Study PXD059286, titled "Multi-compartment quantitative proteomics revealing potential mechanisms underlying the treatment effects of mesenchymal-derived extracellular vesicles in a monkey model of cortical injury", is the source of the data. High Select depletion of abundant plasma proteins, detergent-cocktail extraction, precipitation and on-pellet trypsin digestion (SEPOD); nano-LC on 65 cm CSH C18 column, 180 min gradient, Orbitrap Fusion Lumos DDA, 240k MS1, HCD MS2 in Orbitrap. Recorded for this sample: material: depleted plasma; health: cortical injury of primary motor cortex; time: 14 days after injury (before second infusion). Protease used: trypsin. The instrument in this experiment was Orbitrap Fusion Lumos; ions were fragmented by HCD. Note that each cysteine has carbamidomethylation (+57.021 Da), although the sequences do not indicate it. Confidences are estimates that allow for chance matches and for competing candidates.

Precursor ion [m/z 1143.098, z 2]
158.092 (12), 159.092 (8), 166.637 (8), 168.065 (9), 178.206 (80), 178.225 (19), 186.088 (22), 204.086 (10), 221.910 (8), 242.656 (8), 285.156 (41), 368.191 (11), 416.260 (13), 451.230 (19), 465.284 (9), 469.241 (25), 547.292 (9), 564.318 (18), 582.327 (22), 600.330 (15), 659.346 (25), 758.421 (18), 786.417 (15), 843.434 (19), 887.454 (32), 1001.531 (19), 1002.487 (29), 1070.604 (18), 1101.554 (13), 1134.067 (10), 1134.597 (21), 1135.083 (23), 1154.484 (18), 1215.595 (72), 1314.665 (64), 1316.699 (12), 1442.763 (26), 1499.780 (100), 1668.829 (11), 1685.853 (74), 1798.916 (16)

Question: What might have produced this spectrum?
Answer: NAVTTLWGKVNVDEVGGEALGR
Confidence: very high

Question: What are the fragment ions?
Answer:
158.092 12 a2
159.092 8 Imm-W
166.637 8 ?
168.065 9 ?
178.206 80 ?
178.225 19 ?
186.088 22 b2
204.086 10 ?
221.910 8 ?
242.656 8 ?
285.156 41 b3
368.191 11 b4-H2O
416.260 13 y4
451.230 19 ?
465.284 9 ?
469.241 25 b5-H2O
547.292 9 ?
564.318 18 ?
582.327 22 b6-H2O
600.330 15 b6
659.346 25 y7
758.421 18 y8
786.417 15 b7
843.434 19 b8
887.454 32 y9
1001.531 19 ?
1002.487 29 y10
1070.604 18 b10
1101.554 13 y11
1134.067 10 ?
1134.597 21 prec-NH3^2
1135.083 23 ?
1154.484 18 ?
1215.595 72 y12
1314.665 64 y13
1316.699 12 ?
1442.763 26 y14
1499.780 100 y15
1668.829 11 y16-NH3
1685.853 74 y16
1798.916 16 y17

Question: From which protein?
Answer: Hemoglobin subunit beta (HBB, P02026), residues 9 to 30; it is shared, with other genes numbering 1.

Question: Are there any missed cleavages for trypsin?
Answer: 1 (after K9).